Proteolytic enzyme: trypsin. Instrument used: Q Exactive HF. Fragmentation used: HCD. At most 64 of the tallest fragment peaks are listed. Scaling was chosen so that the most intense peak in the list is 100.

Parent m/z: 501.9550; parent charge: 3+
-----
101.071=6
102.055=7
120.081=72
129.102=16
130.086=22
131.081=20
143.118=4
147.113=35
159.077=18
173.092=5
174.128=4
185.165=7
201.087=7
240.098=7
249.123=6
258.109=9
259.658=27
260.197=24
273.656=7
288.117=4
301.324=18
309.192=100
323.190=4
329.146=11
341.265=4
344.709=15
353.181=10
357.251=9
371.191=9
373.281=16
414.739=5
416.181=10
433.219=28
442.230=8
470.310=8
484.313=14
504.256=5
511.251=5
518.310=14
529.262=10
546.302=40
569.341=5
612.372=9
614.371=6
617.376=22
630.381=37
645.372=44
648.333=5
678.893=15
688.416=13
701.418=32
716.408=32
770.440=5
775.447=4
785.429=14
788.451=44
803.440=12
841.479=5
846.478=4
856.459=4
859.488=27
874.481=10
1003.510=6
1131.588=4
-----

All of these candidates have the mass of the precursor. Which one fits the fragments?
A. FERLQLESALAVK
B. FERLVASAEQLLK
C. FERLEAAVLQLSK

Answer: B
Totals of matched b and y ions: 7 for A, 19 for B and 6 for C.

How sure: 99%
Ions assigned: 120.081 = imm F | 788.451 = y_7 | 645.372 = b_5 | 546.302 = b_4 | 630.381 = y_5 | 147.113 = y_1 | 716.408 = b_6 | 701.418 = y_6 | 433.219 = b_3 | 859.488 = y_8 | 260.197 = y_2 | 130.086 = y_1-NH3 | 617.376 = a_5 | 131.081 = internal-AS-CO | 159.077 = internal-AS | 129.102 = y_1-H2O | 373.281 = y_3 | 678.893 = y_12^2+ | 518.310 = a_4 | 484.313 = y_4-NH3 | 785.429 = b_7-H2O | 688.416 = a_6 | 803.440 = b_7 | 329.146 = internal-AEQ | 416.181 = internal-SAEQ | 353.181 = internal-EQL-H2O | 874.481 = b_8 | 612.372 = y_5-H2O | 258.109 = internal-EQ | 371.191 = internal-EQL | 442.230 = internal-AEQL | 240.098 = internal-EQ-H2O | 201.087 = internal-AE | 273.656 = b_4^2+ | 102.055 = imm E | 101.071 = imm Q | 614.371 = y_11^2+ | 249.123 = a_2 | 1003.510 = b_9 | 173.092 = internal-AE-CO | 841.479 = y_8-H2O | 770.440 = y_7-H2O | 775.447 = a_7 | 856.459 = b_8-H2O | 1131.588 = b_10 | 323.190 = b_5^2+ | 846.478 = a_8 | 288.117 = internal-SAE